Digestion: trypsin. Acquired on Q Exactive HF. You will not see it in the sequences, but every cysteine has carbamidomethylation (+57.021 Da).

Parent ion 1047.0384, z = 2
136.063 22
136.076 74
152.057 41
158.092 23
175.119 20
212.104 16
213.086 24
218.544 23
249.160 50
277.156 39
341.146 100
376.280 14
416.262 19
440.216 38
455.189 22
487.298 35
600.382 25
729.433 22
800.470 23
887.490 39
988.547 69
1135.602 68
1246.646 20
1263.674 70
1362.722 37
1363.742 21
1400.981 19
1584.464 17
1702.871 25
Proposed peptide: YLNPDQVQFTSAELAQIR
Estimated probability: 0.99
Monoisotopic mass: 2092.0589 Da
Bond coverage: 13 of 17
Protein match: Peroxidase (PROFUN_02873, A0A2P6NRY4)
Residues: 576-593
Measured neutral mass: 2092.062 Da
Termini: one end was not made by the enzyme
Order taken from the database: Y1-L2, P4-Q6, Q16-I17
What each peak is: 341.146 -> PDQ internal; 136.076 -> immonium Y; 1263.674 -> y11; 988.547 -> y9; 1135.602 -> y10; 249.160 -> a2; 887.490 -> y8; 277.156 -> b2; 440.216 -> LNPD internal; 1362.722 -> y12; 487.298 -> y4; 1702.871 -> y15; 600.382 -> y5; 213.086 -> PD internal; 800.470 -> y7; 158.092 -> y1-NH3; 455.189 -> NPDQ internal; 729.433 -> y6; 175.119 -> y1; 1246.646 -> y11-NH3; 416.262 -> y3; 212.104 -> NP internal